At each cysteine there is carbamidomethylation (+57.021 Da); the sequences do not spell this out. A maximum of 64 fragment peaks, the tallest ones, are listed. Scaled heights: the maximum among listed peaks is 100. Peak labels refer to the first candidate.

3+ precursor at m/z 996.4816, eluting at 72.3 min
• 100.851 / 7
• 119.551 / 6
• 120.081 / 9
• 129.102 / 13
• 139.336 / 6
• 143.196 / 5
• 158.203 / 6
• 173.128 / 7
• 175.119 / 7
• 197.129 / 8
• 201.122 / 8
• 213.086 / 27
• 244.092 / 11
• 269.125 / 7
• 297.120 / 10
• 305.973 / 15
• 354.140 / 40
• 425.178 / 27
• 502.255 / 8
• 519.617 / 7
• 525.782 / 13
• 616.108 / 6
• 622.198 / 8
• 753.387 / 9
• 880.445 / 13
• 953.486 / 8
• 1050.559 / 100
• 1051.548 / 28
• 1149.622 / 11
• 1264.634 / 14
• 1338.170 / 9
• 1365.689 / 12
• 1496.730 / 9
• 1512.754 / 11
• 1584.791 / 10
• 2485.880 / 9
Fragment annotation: y1 (175.119), y6 (753.387), y8 (953.486), y9 (1050.559), y9++ (525.782), y10 (1149.622), y11 (1264.634), y12 (1365.689), y13 (1512.754), b3 (244.092), b4-H2O (297.120), b5-H2O (354.140), b6-H2O (425.178), internal-SI-CO (173.128), internal-VP (197.129), internal-SI (201.122), imm(F) (120.081)
Call: EGGAGAVDEDDFIKAFTDVPSIQIYSSR
P(correct): 90%
Mods: none
Molecular formula: C131H199N33O47
Error: +1.1 ppm
Bonds covered: 9 of 27
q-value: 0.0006
From protein: CLIP-associating protein 2 (CLASP2, O75122)
Protein's organism: Homo sapiens
Measured neutral mass: 2986.423 Da
Residues whose order the peaks leave open: E1-G3, A4-A15, S21-I22, Q23-S27

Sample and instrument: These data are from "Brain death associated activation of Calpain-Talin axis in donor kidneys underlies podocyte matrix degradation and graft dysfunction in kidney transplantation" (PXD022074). Organism of origin: Homo sapiens. Sample details: run type: fraction series; material: kidney cortex biopsy, pooled; fraction: gel slice 06. Digestion enzyme: trypsin. The data come from Q Exactive HF.